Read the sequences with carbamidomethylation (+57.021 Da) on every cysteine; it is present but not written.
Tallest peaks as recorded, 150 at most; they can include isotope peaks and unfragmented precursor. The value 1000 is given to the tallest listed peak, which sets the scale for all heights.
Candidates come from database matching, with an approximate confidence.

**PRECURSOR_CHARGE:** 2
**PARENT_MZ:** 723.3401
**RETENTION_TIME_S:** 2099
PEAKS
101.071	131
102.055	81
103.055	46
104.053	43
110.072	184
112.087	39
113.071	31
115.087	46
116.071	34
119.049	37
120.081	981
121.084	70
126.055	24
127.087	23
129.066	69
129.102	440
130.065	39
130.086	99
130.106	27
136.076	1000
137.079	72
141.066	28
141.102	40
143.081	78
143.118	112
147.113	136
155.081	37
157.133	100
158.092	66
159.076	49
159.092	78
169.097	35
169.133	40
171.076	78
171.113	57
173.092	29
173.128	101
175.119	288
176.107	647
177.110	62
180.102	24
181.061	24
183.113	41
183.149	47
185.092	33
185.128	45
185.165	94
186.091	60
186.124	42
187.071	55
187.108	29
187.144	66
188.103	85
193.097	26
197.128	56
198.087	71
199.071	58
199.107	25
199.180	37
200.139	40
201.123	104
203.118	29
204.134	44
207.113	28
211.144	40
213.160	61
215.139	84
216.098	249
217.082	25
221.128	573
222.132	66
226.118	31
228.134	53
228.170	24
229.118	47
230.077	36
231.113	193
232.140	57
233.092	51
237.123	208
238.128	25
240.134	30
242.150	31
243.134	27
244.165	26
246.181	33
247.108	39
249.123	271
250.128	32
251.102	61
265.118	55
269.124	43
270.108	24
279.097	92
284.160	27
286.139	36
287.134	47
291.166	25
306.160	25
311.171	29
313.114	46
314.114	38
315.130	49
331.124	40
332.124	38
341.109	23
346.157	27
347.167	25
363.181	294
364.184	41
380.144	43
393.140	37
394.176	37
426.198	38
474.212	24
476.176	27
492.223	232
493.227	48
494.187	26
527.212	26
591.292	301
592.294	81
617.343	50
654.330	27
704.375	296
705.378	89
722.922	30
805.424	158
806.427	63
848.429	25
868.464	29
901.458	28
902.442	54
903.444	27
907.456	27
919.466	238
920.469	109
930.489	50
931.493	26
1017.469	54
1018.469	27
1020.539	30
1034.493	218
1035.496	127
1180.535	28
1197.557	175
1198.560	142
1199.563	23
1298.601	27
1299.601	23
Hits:
#1 FTYDNTLVEGMR (99%)
Monoisotopic mass: 1444.6657 Da
Bond coverage: 11 of 11
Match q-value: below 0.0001
Residues whose order the peaks leave open: none
What each peak is:
y1	175.119
y2	306.160
y3	363.181
y4	492.223
y5	591.292
y6	704.375
y7	805.424
y8	919.466
y9	1034.493
y10	1197.557
y11	1298.601
b2	249.123
b4	527.212
y1-17	158.092
y3-17	346.157
y4-18	474.212
y8-18	901.458
y8-17	902.442
y9-17	1017.469
y10-17	1180.535
b2-18	231.113
b3-18	394.176
a2	221.128
internal-EG-28	159.076
internal-LV-28	185.165
internal-EG	187.071
internal-TL-28	187.144
internal-NT-28	188.103
internal-TL-18	197.128
internal-NT-18	198.087
internal-VE-28	201.123
internal-LV	213.160
internal-TL	215.139
internal-NT	216.098
internal-VE	229.118
internal-DN	230.077
internal-TY-28	237.123
internal-TY-18	247.108
internal-YD-28	251.102
internal-TY	265.118
internal-YD	279.097
internal-VEG	286.139
internal-DNT-18	313.114
internal-DNT	331.124
internal-TYD	380.144
internal-YDN	393.140
internal-TYDN	494.187
immonium E	102.055
immonium M	104.053
immonium R-17	112.087
immonium F	120.081
immonium Y	136.076
immonium F+i	121.084
immonium Y+i	137.079
a2+i	222.132
internal-TY-28+i	238.128
b2+i	250.128
y3+i	364.184
y4+i	493.227
y5+i	592.294
y6+i	705.378
y7+i	806.427
y8-17+i	903.444
y8+i	920.469
y9-17+i	1018.469
y9+i	1035.496
y10+i	1198.560
y10+2i	1199.563
y11+i	1299.601

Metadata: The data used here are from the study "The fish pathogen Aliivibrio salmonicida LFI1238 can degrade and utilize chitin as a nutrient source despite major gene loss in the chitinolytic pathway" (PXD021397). Derived from Aliivibrio salmonicida LFI1238. The sample: strain: LFI1238; medium: minimal medium with 1% beta-chitin as sole carbon source; time: mid-exponential phase. Cleavage enzyme: trypsin. Recorded with HCD fragmentation (instrument: Q Exactive).